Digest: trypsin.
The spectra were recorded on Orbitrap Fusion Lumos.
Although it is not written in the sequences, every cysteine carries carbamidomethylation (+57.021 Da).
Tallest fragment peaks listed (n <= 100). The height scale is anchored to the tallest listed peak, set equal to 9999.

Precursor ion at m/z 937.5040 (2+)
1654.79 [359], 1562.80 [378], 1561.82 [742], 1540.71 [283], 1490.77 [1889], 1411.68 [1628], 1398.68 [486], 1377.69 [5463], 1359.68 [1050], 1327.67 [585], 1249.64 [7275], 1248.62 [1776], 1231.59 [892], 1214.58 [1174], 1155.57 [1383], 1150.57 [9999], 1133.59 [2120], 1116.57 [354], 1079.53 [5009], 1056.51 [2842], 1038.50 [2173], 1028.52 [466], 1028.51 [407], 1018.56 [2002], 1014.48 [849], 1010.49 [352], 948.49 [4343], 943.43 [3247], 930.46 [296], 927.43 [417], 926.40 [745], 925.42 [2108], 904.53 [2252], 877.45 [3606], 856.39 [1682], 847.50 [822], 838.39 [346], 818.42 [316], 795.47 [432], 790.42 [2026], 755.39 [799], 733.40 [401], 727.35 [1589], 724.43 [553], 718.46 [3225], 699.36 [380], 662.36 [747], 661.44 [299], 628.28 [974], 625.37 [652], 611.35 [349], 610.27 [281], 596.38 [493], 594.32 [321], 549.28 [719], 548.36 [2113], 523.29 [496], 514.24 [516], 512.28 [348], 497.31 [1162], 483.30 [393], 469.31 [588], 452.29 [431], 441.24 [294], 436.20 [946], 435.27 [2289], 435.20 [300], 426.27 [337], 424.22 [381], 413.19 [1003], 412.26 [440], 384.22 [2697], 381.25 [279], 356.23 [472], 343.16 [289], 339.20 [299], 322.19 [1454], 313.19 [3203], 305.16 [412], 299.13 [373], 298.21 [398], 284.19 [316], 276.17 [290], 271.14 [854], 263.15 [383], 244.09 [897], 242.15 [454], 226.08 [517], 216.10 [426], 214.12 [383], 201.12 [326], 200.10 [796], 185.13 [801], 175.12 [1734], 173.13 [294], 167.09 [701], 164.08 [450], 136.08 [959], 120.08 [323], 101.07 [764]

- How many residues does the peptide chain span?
  Peptide length = 18 residues.

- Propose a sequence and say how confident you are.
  {"LAQALQVAMASGALLCTR": "99%"}

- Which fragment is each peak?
  101.07 -> Imm-Q, 175.12 -> y1, 185.13 -> b2, 200.10 -> internal-AQ, 216.10 -> internal-ASG, 242.15 -> internal-LQ, 271.14 -> internal-AQA, 276.17 -> y2, 298.21 -> internal-ALL, 313.19 -> b3, 356.23 -> a4, 384.22 -> b4, 412.26 -> internal-ALQV, 436.20 -> y3, 441.24 -> internal-QALQ, 469.31 -> a5, 497.31 -> b5, 549.28 -> y4, 625.37 -> b6, 662.36 -> y5, 724.43 -> b7, 733.40 -> y6, 790.42 -> y7, 795.47 -> b8, 877.45 -> y8, 948.49 -> y9, 1079.53 -> y10, 1150.57 -> y11, 1249.64 -> y12, 1359.68 -> y13-H2O, 1377.69 -> y13, 1490.77 -> y14, 1561.82 -> y15

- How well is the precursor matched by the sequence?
  Taking 937.5030 as the calculated m/z, the error equals +1.1 ppm.

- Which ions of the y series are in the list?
  y1, y2, y3, y4, y5, y6, y7, y8, y9, y10, y11, y12, y13, y14 and y15.

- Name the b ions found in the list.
  b2, b3, b4, b5, b6, b7 and b8.

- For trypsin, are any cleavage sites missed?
  Zero missed sites.